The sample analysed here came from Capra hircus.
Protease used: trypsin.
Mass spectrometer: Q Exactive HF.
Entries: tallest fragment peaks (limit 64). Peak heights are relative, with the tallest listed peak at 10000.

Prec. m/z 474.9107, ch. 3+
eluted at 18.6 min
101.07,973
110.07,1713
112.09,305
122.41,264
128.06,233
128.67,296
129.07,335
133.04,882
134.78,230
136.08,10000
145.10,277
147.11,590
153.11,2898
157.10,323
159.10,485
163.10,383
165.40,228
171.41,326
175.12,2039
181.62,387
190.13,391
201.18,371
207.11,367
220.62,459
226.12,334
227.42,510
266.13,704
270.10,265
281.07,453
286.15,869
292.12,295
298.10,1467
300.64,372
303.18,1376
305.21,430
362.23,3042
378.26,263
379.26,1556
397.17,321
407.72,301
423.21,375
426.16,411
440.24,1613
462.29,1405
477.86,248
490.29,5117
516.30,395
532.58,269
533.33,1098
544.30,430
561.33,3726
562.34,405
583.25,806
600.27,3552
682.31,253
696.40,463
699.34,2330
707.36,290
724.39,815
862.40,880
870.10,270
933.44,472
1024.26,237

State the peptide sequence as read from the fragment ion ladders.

Neutral mass 1421.710 Da (precursor m/z 474.9107, 3+).

y fragments, read from the C-terminus, starting with one water and one proton (19.018):
y1 175.12: +156.10 = R
y2 303.18: +128.06 = Q
y3 440.24: +137.06 = H
y4 600.27: +160.03 = C(+57.02)
y5 699.34: +99.07 = V
y6 862.40: +163.06 = Y
y7 933.44: +71.04 = A
Final y -> MH+: 489.28 = a mass that would fit A + N, or G + Q, after taking off the terminal +304.21

Stepping through the b ions from the N-terminus, beginning from a proton (1.007):
b1 362.23: +361.22 = G with the terminal +304.21
b2 490.29: +128.06 = Q
b3 561.33: +71.04 = A
b4 724.39: +163.06 = Y

The peptide assignment is (itraq8)-GQAYVC(cam)HQR, for which the calculated mass is 1421.714 Da.

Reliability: almost certain, 99%
Annotation: [(101.07, "Q immonium"), (110.07, "H immonium"), (112.09, "R-NH3 immonium"), (133.04, "C(cam) immonium"), (136.08, "Y immonium"), (175.12, "y1+"), (220.62, "y3++"), (266.13, "int. HQ"), (270.10, "int. C(cam)H-CO"), (286.15, "y2-NH3+"), (292.12, "y4-NH3++"), (298.10, "int. C(cam)H"), (300.64, "y4++"), (303.18, "y2+"), (362.23, "b1+"), (397.17, "int. VC(cam)H"), (423.21, "y3-NH3+"), (426.16, "int. C(cam)HQ"), (440.24, "y3+"), (462.29, "a2+"), (490.29, "b2+"), (533.33, "a3+"), (544.30, "b3-NH3+"), (561.33, "b3+"), (583.25, "y4-NH3+"), (600.27, "y4+"), (682.31, "y5-NH3+"), (696.40, "a4+"), (699.34, "y5+"), (707.36, "b4-NH3+"), (724.39, "b4+"), (862.40, "y6+"), (933.44, "y7+")]